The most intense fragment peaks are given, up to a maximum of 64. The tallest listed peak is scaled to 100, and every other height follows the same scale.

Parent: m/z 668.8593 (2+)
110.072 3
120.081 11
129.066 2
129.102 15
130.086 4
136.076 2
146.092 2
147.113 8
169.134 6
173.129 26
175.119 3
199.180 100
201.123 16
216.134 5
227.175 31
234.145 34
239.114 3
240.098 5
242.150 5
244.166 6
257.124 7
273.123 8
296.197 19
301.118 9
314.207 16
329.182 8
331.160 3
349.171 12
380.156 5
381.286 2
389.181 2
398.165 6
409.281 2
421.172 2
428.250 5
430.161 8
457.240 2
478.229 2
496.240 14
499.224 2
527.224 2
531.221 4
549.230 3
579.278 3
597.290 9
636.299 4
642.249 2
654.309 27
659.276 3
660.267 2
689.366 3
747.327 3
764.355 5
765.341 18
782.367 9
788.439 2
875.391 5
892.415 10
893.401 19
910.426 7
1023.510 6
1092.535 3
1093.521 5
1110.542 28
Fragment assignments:
147.113	y1
234.145	y2
349.171	y3
496.240	y4
597.290	y5
654.309	y6
782.367	y7
910.426	y8
1023.510	y9
1110.542	y10
227.175	b2
314.207	b3
129.102	y1-H2O
130.086	y1-NH3
216.134	y2-H2O
331.160	y3-H2O
478.229	y4-H2O
579.278	y5-H2O
636.299	y6-H2O
764.355	y7-H2O
765.341	y7-NH3
892.415	y8-H2O
893.401	y8-NH3
1092.535	y10-H2O
1093.521	y10-NH3
296.197	b3-H2O
409.281	b4-H2O
199.180	a2
173.129	IS-CO internal
201.123	IS internal
242.150	LQ internal
257.124	QQ internal
329.182	SLQ internal
421.172	GTFD internal
457.240	SLQQ internal
120.081	imm(F)
Hits:
- LISLQQGTFDSK (99%)
Modified residues: none
Calculated monoisotopic mass: 1335.7034 Da
Precursor error: +0.5 ppm
Share of listed intensity explained: 82%
Cleavages seen: 10 of 11
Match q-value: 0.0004
Order not fixed by the main ion series: none

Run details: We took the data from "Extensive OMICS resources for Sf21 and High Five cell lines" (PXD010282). Species listed for the study: Spodoptera frugiperda and Trichoplusia ni. Conditions of this sample: strain: Sf21; material: cells; extract: tryptic peptides, high pH reversed-phase prefractionated; method: MaxQuant Andromeda peak list, HCD FTMS. Cleaved with trypsin. Fragment peaks have been charge-reduced to 1+ wherever their charge could be determined.